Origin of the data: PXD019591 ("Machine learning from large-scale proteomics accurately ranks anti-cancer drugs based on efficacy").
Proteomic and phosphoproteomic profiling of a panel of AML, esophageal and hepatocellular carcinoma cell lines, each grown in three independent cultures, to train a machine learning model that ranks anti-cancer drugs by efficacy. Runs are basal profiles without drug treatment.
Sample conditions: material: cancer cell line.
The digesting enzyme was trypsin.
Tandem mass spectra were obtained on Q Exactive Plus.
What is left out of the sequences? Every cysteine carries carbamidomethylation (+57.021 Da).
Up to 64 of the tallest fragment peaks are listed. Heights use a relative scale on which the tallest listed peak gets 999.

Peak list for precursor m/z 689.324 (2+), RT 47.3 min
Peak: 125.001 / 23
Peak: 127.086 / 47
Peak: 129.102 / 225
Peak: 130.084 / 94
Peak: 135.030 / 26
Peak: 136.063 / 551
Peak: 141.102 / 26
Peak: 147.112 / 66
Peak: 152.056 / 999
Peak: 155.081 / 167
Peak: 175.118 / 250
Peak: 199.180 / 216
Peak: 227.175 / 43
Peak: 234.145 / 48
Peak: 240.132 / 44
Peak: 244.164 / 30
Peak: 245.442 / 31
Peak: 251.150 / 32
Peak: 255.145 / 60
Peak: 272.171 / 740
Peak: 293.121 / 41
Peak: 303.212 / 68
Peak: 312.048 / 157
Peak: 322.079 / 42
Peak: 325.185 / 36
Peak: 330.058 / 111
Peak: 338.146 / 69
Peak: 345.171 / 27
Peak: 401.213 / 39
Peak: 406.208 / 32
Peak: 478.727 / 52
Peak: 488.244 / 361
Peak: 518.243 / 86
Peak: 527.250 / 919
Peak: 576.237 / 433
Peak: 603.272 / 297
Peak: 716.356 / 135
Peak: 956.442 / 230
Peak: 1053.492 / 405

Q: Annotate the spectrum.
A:
- int PG-CO, 127.086
- int PG, 155.081
- y1, 175.118
- a2, 199.180
- b2, 227.175
- y2-NH3, 255.145
- y2, 272.171
- int PGS(ph), 322.079
- y3, 401.213
- y9-H3PO4^2, 478.727
- y4, 488.244
- y10-H3PO4^2, 527.250
- y10^2, 576.237
- y5, 603.272
- y6, 716.356
- y9-H3PO4, 956.442
- y10-H3PO4, 1053.492

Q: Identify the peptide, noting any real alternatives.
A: LIPGS(ph)NLDSEPR 99%

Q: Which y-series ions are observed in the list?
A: y1, y2, y3, y4, y5, y6 and y10.

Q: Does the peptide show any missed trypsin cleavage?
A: No missed sites.